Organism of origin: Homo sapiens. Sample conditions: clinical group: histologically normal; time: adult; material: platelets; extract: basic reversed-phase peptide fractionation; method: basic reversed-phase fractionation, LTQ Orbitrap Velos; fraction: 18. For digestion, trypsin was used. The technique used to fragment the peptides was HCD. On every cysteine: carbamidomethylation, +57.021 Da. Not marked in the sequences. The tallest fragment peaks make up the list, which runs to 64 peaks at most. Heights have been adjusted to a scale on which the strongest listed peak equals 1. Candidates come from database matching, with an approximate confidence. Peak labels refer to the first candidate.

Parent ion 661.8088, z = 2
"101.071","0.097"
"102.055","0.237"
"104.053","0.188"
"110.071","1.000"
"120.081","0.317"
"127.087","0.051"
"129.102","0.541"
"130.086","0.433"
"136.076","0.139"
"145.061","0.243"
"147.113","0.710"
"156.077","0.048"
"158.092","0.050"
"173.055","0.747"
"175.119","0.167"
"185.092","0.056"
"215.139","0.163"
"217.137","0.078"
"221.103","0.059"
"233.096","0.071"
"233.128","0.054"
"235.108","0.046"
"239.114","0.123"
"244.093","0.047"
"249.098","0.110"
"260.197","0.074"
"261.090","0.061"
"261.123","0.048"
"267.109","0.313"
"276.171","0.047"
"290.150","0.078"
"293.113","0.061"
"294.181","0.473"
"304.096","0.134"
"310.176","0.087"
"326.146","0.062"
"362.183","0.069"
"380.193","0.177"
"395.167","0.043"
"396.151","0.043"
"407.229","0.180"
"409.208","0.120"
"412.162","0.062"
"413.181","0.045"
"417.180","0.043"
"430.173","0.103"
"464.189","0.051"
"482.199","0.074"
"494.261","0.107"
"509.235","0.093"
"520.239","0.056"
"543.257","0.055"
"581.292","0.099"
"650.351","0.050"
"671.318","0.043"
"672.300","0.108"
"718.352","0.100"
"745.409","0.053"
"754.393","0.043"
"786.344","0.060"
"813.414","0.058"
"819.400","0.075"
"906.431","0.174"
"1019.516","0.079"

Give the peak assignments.
102.06 E immonium | 104.05 M immonium | 110.07 H immonium | 129.10 y1-18 | 130.09 y1-17 | 136.08 Y immonium | 145.06 a1 | 147.11 y1 | 173.06 b1 | 185.09 internal SP | 221.10 internal TH-18 | 233.13 internal PY-28 | 239.11 internal TH | 261.12 internal PY | 304.10 b2 | 310.18 y2 | 326.15 internal STH | 407.23 y3 | 413.18 internal STHS | 417.18 b3 | 494.26 y4 | 581.29 y5 | 718.35 y6 | 819.40 y7 | 906.43 y8 | 1019.52 y9

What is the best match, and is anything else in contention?
(carb)-EMLSTHSSPYK
Match probability: 99%